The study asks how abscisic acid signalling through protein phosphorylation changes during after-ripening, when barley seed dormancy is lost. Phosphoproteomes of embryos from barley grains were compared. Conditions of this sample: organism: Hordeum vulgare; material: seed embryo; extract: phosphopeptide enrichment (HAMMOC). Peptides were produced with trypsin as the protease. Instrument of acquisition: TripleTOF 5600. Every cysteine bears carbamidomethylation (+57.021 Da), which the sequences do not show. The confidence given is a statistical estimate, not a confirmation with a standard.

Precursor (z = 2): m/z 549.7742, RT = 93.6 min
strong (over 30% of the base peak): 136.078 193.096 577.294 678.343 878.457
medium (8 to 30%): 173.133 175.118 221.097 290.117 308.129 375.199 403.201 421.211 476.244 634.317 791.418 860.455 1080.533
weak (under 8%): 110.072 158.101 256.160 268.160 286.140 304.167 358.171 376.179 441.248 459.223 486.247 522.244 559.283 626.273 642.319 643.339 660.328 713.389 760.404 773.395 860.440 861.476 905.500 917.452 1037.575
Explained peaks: 136.078 = imm Y; 175.118 = y_1; 193.096 = a_2; 290.117 = b_3-H2O; 304.167 = y_2; 308.129 = b_3; 358.171 = y_3-NH3; 375.199 = y_3; 403.201 = b_4-H2O; 421.211 = b_4; 459.223 = y_4-NH3; 476.244 = y_4; 559.283 = y_5-H2O; 577.294 = y_5; 660.328 = y_6-H2O; 678.343 = y_6; 791.418 = y_7; 860.440 = y_8-H2O; 878.457 = y_8
Possible identities: {"GYSLTTTAER": "99%"}
Error: -1.3 ppm; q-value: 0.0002; Neutral mass: 1097.534 Da